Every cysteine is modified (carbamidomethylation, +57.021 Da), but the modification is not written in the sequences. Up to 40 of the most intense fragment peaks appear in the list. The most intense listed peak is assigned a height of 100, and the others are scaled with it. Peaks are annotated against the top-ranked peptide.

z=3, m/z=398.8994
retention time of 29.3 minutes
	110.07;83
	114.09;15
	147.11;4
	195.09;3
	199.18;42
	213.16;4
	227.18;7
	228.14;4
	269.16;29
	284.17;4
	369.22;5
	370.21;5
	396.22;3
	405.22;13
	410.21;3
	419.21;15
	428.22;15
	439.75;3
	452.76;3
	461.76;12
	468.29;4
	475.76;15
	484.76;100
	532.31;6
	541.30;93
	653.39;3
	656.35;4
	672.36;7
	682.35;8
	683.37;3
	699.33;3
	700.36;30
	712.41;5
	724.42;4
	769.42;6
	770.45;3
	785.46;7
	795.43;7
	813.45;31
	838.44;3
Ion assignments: {"y(2)+": 269.16, "y(3)+": 370.21, "y(6)+": 699.33, "y(7)++": 428.22, "y(8)++": 484.76, "y(9)++": 541.30, "b(2)+": 227.18, "y(1)-H2O+": 114.09, "y(7)-H2O++": 419.21, "y(8)-H2O++": 475.76, "b(6)-NH3++": 369.22, "a(2)+": 199.18, "imm. H": 110.07}
First choice: LLLREEATHI (secure, 99%)
Monoisotopic mass: 1193.6768 Da | Precursor mass error: -0.4 ppm | Explained intensity: 70% | Organism: Homo sapiens

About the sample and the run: The sample is from Homo sapiens. Fragmentation mode: HCD.